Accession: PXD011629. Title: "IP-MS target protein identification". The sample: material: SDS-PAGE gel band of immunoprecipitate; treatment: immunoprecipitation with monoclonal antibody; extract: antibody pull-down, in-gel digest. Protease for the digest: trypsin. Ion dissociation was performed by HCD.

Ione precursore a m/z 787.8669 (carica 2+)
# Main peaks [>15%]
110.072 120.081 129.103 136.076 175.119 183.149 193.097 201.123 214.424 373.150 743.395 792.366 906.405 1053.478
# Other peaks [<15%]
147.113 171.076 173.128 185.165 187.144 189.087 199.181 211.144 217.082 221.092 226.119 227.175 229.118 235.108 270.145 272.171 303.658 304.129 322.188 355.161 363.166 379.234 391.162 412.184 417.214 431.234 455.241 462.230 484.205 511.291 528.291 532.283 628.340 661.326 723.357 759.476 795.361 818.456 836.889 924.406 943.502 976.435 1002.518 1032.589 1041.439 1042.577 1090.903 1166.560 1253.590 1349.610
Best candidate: GYTSIFNMETQQR
P(correct): 99%
Modified residues: none
Calculated monoisotopic mass: 1573.7195 Da
Order taken from the database: G1-Y2
Explained peaks: y1 = 175.12; y3 = 431.23; y4 = 532.28; y5 = 661.33; y6 = 792.37; y7 = 906.41; y8 = 1053.48; y9 = 1166.56; y10 = 1253.59; b2 = 221.09; b3-H2O = 304.13; b4-H2O = 391.16; a2 = 193.10; Imm-F = 120.08; Imm-Y = 136.08